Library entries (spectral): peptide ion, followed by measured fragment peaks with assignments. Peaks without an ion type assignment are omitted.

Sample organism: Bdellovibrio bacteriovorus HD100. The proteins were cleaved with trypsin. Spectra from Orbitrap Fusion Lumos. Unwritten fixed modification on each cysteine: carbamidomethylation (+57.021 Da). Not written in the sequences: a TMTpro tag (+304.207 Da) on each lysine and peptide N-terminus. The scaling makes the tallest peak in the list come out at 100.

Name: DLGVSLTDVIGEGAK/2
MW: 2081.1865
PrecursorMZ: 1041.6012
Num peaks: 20
305.216 34 cleaved tag
420.240 100 b1
451.318 75 y1
522.356 26 y2
533.327 25 b2
579.380 58 y3
590.351 41 b3
661.421 17 a4
689.416 51 b4
708.425 23 y4
765.446 99 y5
871.517 17 b6-H2O
878.531 31 y6
889.533 35 b6
977.588 18 y7
1033.090 43 precursor-NH3^2+
1105.606 57 b8
1193.661 20 y9
1204.677 43 b9
1205.683 55 b9 13C
Estimated probability: 99%

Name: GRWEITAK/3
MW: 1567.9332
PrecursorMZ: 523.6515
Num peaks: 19
259.672 34 b2^2+
305.214 33 cleaved tag
408.720 28 b4-NH3^2+
417.233 66 b4^2+
451.319 100 y1
473.775 12 b5^2+
501.309 29 b2-NH3
623.402 74 y3
687.388 59 b3-NH3
736.486 38 y4
816.432 97 b4-NH3
833.458 32 b4
946.538 15 b5
1019.589 13 a6
1030.564 22 b6-NH3
1047.589 13 b6
1051.603 14 y6
1090.634 25 a7
1118.624 22 b7
Estimated probability: 99%

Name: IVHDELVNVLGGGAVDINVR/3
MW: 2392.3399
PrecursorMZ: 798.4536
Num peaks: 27
214.118 5 int VN
305.214 6 cleaved tag
327.717 7 b3^2+
343.160 4 int DIN
385.229 30 b4^2+
418.299 14 b1
449.750 100 b5^2+
501.313 19 y4
506.292 65 b6^2+
517.365 16 b2
555.827 24 b7^2+
603.845 4 b8-H2O^2+
612.846 26 b8^2+
616.339 4 y5
654.426 7 b3
662.383 11 b9^2+
715.409 5 y6
769.455 4 b4
843.470 3 y8
898.495 4 b5
900.484 7 y9
901.494 8 y9 13C
957.509 45 y10
1070.591 28 y11
1169.652 7 y12
1283.705 10 y13
1284.703 13 y13 13C
Estimated probability: 99%